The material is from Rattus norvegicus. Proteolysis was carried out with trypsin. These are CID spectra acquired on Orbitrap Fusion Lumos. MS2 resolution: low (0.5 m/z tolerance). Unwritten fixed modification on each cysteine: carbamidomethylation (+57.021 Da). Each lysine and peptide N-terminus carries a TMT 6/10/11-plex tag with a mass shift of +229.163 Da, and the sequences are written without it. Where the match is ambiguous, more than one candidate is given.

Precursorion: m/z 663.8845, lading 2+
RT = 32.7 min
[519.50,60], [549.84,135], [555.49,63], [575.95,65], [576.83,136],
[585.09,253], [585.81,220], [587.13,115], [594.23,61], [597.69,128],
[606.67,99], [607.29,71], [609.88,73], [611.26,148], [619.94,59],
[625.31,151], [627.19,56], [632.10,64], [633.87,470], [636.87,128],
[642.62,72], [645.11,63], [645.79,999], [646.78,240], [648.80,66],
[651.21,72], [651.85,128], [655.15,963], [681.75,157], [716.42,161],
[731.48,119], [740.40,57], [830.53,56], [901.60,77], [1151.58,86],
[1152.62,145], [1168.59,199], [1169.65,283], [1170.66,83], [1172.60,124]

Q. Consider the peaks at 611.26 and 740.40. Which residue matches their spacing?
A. The two peaks differ by 129.14; this matches glutamate (E), residue mass 129.04.

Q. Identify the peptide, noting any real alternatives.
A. KENAHNR 98%

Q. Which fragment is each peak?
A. b6++ (576.83); y5-NH3 (594.23); y5 (611.26); prec-H2O++ (655.15); b2 (716.42); y6 (740.40); b3 (830.53); b4 (901.60); b6 (1152.62)

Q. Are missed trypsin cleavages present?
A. Uncut after K1; total 1.

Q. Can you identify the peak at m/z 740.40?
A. m/z 740.40 = y6; the last 6 residues (ENAHNR), charge 1+.

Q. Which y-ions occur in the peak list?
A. y5 and y6.